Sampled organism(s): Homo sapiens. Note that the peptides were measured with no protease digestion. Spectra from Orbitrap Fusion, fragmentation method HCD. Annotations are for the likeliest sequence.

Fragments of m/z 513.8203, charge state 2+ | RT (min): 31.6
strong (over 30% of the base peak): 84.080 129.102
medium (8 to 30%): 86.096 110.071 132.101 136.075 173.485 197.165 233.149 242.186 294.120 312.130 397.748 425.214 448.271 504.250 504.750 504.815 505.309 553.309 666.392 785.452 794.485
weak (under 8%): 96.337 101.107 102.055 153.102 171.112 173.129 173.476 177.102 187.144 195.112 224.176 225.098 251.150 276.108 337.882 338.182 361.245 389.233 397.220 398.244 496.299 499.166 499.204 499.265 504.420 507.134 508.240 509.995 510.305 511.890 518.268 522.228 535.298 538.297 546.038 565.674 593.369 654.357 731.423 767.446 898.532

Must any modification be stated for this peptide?
No modification to report.

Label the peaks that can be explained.
Imm-K-17 at 84.080 | Imm-L/I at 86.096 | int. SSH at 312.130 | Imm-H at 110.071 | y2 at 233.149 | b6 at 666.392 | precursor-18^2 at 504.815 | y7 at 785.452 | b8^2 at 448.271 | b7 at 794.485 | b7^2 at 397.748 | int. LSSH at 425.214 | b2 at 242.186 | precursor-17^2 at 505.309 | b5 at 553.309 | int. SSH-18 at 294.120 | y1 at 132.101 | y8 at 898.532 | b7-17^2 at 389.233 | a1 at 101.107 | int. SHL at 338.182 | y3 at 361.245 | y7-18 at 767.446 | b2-18 at 224.176 | b5-18 at 535.298 | b4-18 at 398.244

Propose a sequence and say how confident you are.
1) KLSSHLKTL, 0.99

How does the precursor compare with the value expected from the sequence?
Error in ppm: +2.6 (calculated m/z 513.8189).